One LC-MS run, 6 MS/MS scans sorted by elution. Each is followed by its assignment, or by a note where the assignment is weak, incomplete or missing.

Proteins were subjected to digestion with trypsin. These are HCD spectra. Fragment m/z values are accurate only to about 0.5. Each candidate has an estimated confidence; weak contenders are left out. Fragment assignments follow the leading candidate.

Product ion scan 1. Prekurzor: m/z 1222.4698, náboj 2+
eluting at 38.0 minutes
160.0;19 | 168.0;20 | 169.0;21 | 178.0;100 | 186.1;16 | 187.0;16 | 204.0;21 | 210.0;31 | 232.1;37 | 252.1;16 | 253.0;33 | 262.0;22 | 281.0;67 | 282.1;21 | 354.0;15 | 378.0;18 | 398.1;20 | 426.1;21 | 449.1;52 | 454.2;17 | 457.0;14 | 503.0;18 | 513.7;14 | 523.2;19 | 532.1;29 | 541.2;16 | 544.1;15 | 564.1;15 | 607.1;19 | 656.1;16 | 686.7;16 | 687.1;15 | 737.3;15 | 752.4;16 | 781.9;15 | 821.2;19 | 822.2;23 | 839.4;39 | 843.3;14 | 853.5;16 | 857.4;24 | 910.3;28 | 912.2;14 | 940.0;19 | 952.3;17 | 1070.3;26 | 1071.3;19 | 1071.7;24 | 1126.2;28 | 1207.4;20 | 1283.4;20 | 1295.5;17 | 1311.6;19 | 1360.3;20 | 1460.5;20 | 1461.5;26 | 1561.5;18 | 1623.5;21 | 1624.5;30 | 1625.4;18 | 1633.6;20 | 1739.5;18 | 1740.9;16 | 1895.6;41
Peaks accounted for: 232.1 = y2 +GR, 752.4 = y7, 839.4 = y8 +S, 910.3 = y9 +A, 1070.3 = y10 +C[+57.0215], 1460.5 = y13 +TC[+57.0215]E, 1623.5 = y14 +Y, 281.0 = b2 +C[+39.9949]H, 378.0 = b3 +P, 449.1 = b4 +A, 607.1 = b6 +TG, 821.2 = b8 +VD, 822.2 = y8-NH3, 253.0 = a2, 532.1 = y5 or b5-H2O, 1071.3 = y10 iso1
Assignment: C[+39.9949]HPATGVDYTC[+57.0215]EC[+57.0215]ASGYQGDGR (confidence 75%); or other (confidence 25%)

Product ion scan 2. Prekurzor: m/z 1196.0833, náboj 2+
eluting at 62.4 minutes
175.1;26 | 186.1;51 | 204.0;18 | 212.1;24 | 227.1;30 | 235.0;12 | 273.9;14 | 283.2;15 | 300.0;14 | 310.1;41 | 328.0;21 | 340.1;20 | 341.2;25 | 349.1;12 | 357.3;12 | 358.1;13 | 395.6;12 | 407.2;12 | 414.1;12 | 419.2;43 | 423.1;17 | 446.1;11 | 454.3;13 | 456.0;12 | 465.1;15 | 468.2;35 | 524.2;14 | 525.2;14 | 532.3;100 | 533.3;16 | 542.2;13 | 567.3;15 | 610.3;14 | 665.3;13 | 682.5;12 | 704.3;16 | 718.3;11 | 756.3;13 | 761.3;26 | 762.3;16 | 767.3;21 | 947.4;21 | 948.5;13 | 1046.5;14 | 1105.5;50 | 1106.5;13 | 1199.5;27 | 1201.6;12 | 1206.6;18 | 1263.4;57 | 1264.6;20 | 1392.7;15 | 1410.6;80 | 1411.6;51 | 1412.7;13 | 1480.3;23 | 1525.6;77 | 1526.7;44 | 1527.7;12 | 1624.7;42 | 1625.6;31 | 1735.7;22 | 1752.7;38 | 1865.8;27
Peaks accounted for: 175.1 = y1 +R, 419.2 = y3 +PF, 532.3 = y4 +I, 704.3 = y6 +GD, 761.3 = y7 +G, 947.4 = y9 +GE, 1105.5 = y11 +GT, 1206.6 = y12 +T, 1263.4 = y13 +G, 1410.6 = y14 +F, 1525.6 = y15 +D, 1624.7 = y16 +V, 1752.7 = y17 +Q, 1865.8 = y18 +L, 1046.5 = y20++ +PE, 186.1 = b2 +GK, 300.0 = b3 +N, 767.3 = b7, 1392.7 = y14-H2O, 1735.7 = y17-NH3, 283.2 = b3-NH3, 533.3 = y4 iso1, 762.3 = y7 iso1, 948.5 = y9 iso1, 1106.5 = y11 iso1, 1264.6 = y13 iso1, 1411.6 = y14 iso1, 1526.7 = y15 iso1, 1625.6 = y16 iso1
Assignment: GKNPELQVDFGTGTGEGGDIPFR (confidence 99%)
PTMs: none
Precursor error: +0.8 ppm
Backbone bonds with an ion: 16 of 22
Residues whose order the peaks leave open: G1-K2, P4-E5, G13-T14, G15-E16, G18-D19, P21-F22

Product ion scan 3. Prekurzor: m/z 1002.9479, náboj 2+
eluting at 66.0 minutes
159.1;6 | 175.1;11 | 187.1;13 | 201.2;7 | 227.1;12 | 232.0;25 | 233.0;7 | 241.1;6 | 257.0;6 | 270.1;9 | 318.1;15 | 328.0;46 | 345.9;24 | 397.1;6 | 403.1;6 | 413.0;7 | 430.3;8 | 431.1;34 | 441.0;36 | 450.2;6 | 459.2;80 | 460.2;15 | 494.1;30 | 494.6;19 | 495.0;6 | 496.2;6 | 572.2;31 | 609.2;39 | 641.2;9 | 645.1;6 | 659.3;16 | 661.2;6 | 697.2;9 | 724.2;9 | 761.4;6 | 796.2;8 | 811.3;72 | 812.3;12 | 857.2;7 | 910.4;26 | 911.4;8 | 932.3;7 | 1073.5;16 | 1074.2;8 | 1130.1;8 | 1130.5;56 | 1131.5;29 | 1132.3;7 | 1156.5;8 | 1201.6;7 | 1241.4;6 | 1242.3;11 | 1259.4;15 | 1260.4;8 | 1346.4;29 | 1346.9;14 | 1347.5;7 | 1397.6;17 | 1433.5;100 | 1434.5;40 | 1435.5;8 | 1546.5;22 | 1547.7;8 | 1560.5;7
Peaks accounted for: 175.1 = y1 +R, 232.0 = y2 +G, 494.1 = y4 +YV, 609.2 = y5 +D, 724.2 = y6 +D, 811.3 = y7 +S, 910.4 = y8 +V, 1073.5 = y9 +Y, 1130.5 = y10 +G, 1259.4 = y11 +E, 1346.4 = y12 +S, 1433.5 = y13 +S, 1546.5 = y14 +I, 345.9 = b3 +C[+39.9949]TT, 459.2 = b4 +L, 572.2 = b5 +I, 659.3 = b6 +S, 932.3 = b9 +SEG, 1241.4 = y11-H2O, 1242.3 = y11-NH3, 227.1 = b2-H2O, 328.0 = b3-H2O, 441.0 = b4-H2O, 641.2 = b6-H2O, 857.2 = b8-H2O, 318.1 = a3, 431.1 = a4, 460.2 = b4 iso1, 812.3 = y7 iso1, 911.4 = y8 iso1, 1131.5 = y10 iso1, 1260.4 = y11 iso1, 1434.5 = y13 iso1
Assignment: C[+39.9949]TTLISSEGYVSDDYVGR (confidence 70%); or other (confidence 30%)

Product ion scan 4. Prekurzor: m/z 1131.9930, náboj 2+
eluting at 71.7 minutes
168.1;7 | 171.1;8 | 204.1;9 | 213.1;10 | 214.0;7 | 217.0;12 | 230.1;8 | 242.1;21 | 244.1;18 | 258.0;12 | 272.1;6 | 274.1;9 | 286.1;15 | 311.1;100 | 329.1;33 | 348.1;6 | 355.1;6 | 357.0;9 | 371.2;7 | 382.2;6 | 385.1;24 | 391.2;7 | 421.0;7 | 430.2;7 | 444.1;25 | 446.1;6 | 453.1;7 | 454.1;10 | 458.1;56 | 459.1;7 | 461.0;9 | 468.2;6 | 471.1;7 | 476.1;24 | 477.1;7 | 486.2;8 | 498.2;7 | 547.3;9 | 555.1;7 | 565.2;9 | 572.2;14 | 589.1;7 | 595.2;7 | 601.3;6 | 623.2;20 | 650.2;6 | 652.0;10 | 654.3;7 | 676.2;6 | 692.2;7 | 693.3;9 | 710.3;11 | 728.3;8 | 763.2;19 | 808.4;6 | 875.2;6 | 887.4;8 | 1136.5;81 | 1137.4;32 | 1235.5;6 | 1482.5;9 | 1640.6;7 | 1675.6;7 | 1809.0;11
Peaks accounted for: 244.1 = y2 +PK, 391.2 = y3 +F, 565.2 = y5 +SS, 693.3 = y6 +Q, 808.4 = y7 +D, 1136.5 = y10 +PC[+57.0215]A, 1235.5 = y11 +V, 1482.5 = y13 +SC[+57.0215], 1640.6 = y15 +SA, 171.1 = b2 +[+27.9949]-AA, 242.1 = b3 +A, 329.1 = b4 +S, 476.1 = b5 +F, 623.2 = b6 +F, 710.3 = b7 +S, 547.3 = y5-H2O, 676.2 = y6-NH3, 311.1 = b4-H2O, 458.1 = b5-H2O, 692.2 = b7-H2O, 763.2 = b8-H2O, 595.2 = a6, 477.1 = b5 iso1, 1137.4 = y10 iso1
Assignment: [+27.9949]-AAASFFSASC[+57.0215]VPC[+57.0215]ADQSSFPK (confidence 90%)
PTMs: formylation on the N-terminus, carbamidomethylation on C10 and carbamidomethylation on C13
Precursor error: -0.3 ppm
Backbone bonds with an ion: 14 of 20
Residues whose order the peaks leave open: A1-A2, S9-C10, P12-A14, P20-K21

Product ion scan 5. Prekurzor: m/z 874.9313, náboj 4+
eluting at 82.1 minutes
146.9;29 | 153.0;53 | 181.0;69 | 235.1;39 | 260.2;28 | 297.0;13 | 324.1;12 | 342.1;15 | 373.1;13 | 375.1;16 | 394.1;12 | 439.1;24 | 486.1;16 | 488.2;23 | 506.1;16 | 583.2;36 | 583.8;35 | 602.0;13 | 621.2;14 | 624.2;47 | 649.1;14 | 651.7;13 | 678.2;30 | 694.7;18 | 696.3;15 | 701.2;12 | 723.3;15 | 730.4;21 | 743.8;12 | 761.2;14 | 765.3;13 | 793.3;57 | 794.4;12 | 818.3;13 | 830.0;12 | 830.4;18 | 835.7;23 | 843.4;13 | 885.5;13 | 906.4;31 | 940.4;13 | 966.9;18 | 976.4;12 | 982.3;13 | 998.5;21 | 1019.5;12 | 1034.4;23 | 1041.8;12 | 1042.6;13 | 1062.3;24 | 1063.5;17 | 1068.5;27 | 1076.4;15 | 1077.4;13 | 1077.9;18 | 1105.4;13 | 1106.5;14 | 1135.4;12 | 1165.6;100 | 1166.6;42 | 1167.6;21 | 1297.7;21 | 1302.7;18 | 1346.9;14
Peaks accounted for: none
Assignment: unassigned

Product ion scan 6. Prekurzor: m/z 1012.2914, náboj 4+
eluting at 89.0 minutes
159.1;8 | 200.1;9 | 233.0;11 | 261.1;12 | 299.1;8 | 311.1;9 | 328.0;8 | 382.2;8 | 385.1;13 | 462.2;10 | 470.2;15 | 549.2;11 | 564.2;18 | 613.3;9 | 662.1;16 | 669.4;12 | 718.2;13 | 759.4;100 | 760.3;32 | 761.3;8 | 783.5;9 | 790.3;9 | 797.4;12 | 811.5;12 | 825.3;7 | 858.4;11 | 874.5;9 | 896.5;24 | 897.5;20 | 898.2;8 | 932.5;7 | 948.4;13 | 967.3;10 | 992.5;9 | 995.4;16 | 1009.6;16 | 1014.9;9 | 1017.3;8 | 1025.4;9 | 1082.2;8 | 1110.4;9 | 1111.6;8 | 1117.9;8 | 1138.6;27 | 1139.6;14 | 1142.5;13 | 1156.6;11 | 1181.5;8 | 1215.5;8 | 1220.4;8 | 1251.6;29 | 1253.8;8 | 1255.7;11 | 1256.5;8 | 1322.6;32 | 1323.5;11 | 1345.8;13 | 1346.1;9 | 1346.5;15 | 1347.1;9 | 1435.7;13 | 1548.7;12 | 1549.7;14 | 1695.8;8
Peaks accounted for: 462.2 = y4, 549.2 = y5 +S, 759.4 = y7 +PL, 858.4 = y8 +V, 995.4 = y9 +H, 1110.4 = y10 +D, 613.3 = y11++ +D, 1322.6 = y12 +P, 1435.7 = y13 +L, 718.2 = y13++, 1548.7 = y14 +L, 932.5 = y25+++, 470.2 = b4, 669.4 = b6 +QA, 797.4 = b7 +Q, 896.5 = b8 +V, 1138.6 = b10 +LE, 1251.6 = b11 +L, 992.5 = b9-NH3, 1009.6 = b9 or y18-H2O++, 760.3 = y7 iso1, 1111.6 = y10 iso1, 1323.5 = y12 iso1, 1549.7 = y14 iso1
Assignment: IKEVQAQVLELPYAGEELSM[+57.0215]LVLLPDDHVPLSSVEK (confidence 60%); or IKEVQAQVLELPYAGEE[+57.0215]LSMLVLLPDDHVPLSSVEK (confidence 10%); or other (confidence 30%)
These differ only in where the modification sits.